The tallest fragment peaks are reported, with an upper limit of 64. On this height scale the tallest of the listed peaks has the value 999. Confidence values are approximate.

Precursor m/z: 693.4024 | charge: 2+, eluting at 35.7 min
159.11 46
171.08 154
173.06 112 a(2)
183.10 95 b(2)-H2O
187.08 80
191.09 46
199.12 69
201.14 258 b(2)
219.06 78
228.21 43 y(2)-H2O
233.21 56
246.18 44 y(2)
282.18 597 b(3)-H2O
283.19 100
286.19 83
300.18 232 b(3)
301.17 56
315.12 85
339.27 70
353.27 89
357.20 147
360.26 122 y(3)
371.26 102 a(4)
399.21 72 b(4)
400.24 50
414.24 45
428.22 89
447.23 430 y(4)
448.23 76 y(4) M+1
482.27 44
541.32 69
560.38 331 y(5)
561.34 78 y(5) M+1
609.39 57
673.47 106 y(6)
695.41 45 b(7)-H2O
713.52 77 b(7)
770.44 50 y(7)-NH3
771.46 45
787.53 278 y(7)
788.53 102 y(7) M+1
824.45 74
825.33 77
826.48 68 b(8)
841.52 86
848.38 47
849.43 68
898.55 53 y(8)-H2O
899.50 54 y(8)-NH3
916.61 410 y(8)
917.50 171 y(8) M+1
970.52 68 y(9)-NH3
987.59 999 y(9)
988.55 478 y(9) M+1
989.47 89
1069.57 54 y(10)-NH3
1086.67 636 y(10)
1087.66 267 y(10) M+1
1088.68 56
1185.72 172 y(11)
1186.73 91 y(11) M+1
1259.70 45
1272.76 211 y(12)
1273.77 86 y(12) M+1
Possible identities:
* ISVVAENIISNVK: confident, 99%
Elemental formula: C61H108N16O20; Backbone bonds with an ion: 11 of 12; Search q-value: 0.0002

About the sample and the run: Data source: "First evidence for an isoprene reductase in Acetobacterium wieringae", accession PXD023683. Recorded for this sample: organism: enrichment culture (Acetobacterium wieringae and Comamonas sp.); material: cells; medium: H2/bicarbonate minimal medium; treatment: no isoprene; time: 10 days. Digest: trypsin. Data were collected with HCD fragmentation on Orbitrap Fusion Lumos. Fragment tolerance: 0.5 m/z.